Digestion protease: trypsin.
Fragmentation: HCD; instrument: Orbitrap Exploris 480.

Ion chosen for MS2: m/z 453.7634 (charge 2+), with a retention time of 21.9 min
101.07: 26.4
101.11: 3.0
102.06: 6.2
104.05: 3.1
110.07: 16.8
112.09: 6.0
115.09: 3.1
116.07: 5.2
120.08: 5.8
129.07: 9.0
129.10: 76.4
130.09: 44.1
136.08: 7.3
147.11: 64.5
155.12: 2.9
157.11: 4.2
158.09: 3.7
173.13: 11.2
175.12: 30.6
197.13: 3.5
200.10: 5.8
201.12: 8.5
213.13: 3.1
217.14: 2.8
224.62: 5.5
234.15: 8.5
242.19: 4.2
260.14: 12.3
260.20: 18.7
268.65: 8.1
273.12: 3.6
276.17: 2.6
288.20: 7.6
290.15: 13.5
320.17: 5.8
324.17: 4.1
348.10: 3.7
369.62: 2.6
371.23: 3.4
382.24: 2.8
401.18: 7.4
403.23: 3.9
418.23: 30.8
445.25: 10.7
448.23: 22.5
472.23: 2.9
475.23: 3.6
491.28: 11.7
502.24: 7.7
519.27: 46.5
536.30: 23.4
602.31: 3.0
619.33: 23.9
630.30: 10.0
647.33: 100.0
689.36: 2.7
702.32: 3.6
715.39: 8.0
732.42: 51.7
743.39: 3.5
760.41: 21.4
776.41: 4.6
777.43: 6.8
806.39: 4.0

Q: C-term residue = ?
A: Lysine [K].

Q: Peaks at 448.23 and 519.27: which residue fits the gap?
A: Difference 71.04, in line with alanine (A) (residue mass 71.04).

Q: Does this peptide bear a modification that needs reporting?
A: No modifications to list.

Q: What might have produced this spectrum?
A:
- RYQAQIK [high, 99%]

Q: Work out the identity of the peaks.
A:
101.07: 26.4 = imm(Q)
101.11: 3.0 = imm(K)
102.06: 6.2 = unknown
104.05: 3.1 = unknown
110.07: 16.8 = unknown
112.09: 6.0 = imm(R-17)
115.09: 3.1 = unknown
116.07: 5.2 = unknown
120.08: 5.8 = unknown
129.07: 9.0 = unknown
129.10: 76.4 = y1-18
130.09: 44.1 = y1-17
136.08: 7.3 = imm(Y)
147.11: 64.5 = y1
155.12: 2.9 = unknown
157.11: 4.2 = unknown
158.09: 3.7 = unknown
173.13: 11.2 = unknown
175.12: 30.6 = unknown
197.13: 3.5 = unknown
200.10: 5.8 = internal QA
201.12: 8.5 = unknown
213.13: 3.1 = unknown
217.14: 2.8 = unknown
224.62: 5.5 = unknown
234.15: 8.5 = unknown
242.19: 4.2 = y2-18
260.14: 12.3 = b4^2
260.20: 18.7 = y2
268.65: 8.1 = unknown
273.12: 3.6 = unknown
276.17: 2.6 = unknown
288.20: 7.6 = unknown
290.15: 13.5 = unknown
320.17: 5.8 = b2
324.17: 4.1 = b5^2
348.10: 3.7 = unknown
369.62: 2.6 = unknown
371.23: 3.4 = y3-17
382.24: 2.8 = unknown
401.18: 7.4 = unknown
403.23: 3.9 = unknown
418.23: 30.8 = unknown
445.25: 10.7 = parent-17^2
448.23: 22.5 = b3
472.23: 2.9 = unknown
475.23: 3.6 = unknown
491.28: 11.7 = a4
502.24: 7.7 = b4-17
519.27: 46.5 = b4
536.30: 23.4 = unknown
602.31: 3.0 = unknown
619.33: 23.9 = a5
630.30: 10.0 = b5-17
647.33: 100.0 = b5
689.36: 2.7 = unknown
702.32: 3.6 = unknown
715.39: 8.0 = unknown
732.42: 51.7 = a6
743.39: 3.5 = b6-17
760.41: 21.4 = b6
776.41: 4.6 = unknown
777.43: 6.8 = unknown
806.39: 4.0 = unknown

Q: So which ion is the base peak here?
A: m/z 647.33 = b5; the first 5 residues (RYQAQ), charge 1+.

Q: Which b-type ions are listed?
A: b2, b3, b4, b5 and b6.

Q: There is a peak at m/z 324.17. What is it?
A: The peak at m/z 324.17 belongs to b5^2, i.e. the first 5 residues (RYQAQ), charge 2+.

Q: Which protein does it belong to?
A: Myosin heavy chain, muscle (A0A8R2LWZ0), residues 1650 to 1656 (other genes whose proteins hold it: 26).